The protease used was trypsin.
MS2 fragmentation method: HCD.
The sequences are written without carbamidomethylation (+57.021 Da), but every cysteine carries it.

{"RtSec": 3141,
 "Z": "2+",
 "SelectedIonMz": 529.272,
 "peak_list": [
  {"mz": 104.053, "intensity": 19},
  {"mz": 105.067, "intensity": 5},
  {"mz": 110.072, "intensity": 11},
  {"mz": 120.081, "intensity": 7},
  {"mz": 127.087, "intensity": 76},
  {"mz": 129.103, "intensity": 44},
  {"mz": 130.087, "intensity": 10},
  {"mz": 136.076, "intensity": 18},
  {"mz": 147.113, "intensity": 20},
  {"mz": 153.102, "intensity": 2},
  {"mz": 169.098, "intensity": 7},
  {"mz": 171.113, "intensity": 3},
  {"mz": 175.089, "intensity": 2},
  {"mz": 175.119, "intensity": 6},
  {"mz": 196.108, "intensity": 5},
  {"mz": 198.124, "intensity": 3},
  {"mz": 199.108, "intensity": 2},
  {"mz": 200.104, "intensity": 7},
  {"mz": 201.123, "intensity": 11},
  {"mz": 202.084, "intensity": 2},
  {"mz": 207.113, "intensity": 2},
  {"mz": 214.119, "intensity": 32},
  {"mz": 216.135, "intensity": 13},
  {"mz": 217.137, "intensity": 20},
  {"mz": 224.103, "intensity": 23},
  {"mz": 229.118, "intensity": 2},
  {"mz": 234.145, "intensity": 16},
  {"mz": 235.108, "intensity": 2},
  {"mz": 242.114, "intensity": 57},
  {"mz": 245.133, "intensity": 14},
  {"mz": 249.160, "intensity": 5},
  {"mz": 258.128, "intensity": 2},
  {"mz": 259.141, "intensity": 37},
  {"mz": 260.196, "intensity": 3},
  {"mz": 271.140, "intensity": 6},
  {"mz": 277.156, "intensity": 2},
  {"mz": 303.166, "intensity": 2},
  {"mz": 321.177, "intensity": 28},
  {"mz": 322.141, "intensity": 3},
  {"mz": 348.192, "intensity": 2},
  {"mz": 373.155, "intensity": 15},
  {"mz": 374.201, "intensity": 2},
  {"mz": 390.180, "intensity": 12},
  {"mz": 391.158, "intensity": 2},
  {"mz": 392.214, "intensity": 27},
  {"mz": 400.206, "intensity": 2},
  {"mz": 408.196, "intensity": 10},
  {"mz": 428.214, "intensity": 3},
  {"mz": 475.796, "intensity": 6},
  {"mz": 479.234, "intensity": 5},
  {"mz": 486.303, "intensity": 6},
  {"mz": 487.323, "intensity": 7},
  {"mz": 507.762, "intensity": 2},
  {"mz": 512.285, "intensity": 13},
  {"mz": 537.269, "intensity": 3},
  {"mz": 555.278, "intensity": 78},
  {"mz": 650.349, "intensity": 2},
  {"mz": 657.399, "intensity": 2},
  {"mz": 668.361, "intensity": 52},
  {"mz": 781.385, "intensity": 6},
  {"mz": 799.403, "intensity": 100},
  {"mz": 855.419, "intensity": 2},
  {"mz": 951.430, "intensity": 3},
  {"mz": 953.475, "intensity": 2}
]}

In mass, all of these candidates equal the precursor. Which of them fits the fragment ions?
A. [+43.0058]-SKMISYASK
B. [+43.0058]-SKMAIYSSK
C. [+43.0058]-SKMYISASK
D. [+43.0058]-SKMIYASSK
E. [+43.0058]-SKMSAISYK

D = [+43.0058]-SKMIYASSK.

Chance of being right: 0.95
Marked peaks:
- 147.113: y1
- 234.145: y2
- 321.177: y3
- 392.214: y4
- 555.278: y5
- 668.361: y6
- 799.403: y7
- 400.206: y7^2+
- 259.141: b2
- 390.180: b3
- 129.103: y1-H2O
- 130.087: y1-NH3
- 216.135: y2-H2O
- 303.166: y3-H2O
- 374.201: y4-H2O
- 537.269: y5-H2O
- 650.349: y6-H2O
- 781.385: y7-H2O
- 242.114: b2-NH3
- 373.155: b3-NH3
- 207.113: int. YA-CO
- 217.137: int. MI-CO
- 235.108: int. YA
- 245.133: int. MI
- 249.160: int. IY-CO
- 277.156: int. IY
- 322.141: int. YAS
- 348.192: int. IYA
- 408.196: int. MIY
- 479.234: int. MIYA
- 104.053: imm M
- 136.076: imm Y